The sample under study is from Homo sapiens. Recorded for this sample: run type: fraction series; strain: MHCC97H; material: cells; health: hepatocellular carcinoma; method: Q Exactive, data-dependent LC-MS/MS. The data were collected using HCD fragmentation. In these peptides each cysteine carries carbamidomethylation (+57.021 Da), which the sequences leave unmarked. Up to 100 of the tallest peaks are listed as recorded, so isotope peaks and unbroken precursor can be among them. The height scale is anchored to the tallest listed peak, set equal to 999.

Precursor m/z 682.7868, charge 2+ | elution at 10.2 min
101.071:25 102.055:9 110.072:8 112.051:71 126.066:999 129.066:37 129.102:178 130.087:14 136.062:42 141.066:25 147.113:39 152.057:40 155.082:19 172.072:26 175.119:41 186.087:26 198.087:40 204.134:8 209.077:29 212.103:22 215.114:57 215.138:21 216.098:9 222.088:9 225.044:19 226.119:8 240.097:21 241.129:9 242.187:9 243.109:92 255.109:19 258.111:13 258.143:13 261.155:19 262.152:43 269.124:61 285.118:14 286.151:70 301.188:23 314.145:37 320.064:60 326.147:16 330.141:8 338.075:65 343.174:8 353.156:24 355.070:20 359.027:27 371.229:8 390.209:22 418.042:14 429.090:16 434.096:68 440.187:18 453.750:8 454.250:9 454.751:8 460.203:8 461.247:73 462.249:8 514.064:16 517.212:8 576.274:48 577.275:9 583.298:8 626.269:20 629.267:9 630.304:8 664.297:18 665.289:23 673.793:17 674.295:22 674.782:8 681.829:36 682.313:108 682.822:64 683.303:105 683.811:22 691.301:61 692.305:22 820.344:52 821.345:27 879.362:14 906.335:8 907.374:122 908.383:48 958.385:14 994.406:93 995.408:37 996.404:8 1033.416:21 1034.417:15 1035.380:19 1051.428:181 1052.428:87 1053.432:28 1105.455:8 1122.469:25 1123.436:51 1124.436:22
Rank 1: AGGGAGSSEDDAQSR [high]
Calculated mass: 1363.5600 Da | Mass error: -0.7 ppm | Intensity explained: 36% | Cleavages seen: 13 of 14 | Protein: Golgi phosphoprotein 3 (GOLPH3, Q9H4A6) | Location: 29-43 | Residues whose order the peaks leave open: A1-G2
Identified fragments:
101.071: a(2)
102.055: imm. E
129.066: b(2)
172.072: int GGG
175.119: y(1)
186.087: b(3)
198.087: int AGS-H2O
215.114: a(4)
216.098: int AGS
243.109: b(4)
262.152: y(2)
286.151: a(5)
314.145: b(5)
353.156: b(6)-H2O
390.209: y(3)
440.187: b(7)-H2O
461.247: y(4)
462.249: y(4) isotope
517.212: y(10)-H2O(2+)
576.274: y(5)
577.275: y(5) isotope
691.301: y(6)
692.305: y(6) isotope
820.344: y(7)
821.345: y(7) isotope
907.374: y(8)
908.383: y(8) isotope
994.406: y(9)
995.408: y(9) isotope
996.404: y(9) 2nd isotope
1033.416: y(10)-H2O
1034.417: y(10)-H2O isotope
1051.428: y(10)
1052.428: y(10) isotope
1053.432: y(10) 2nd isotope
1122.469: y(11)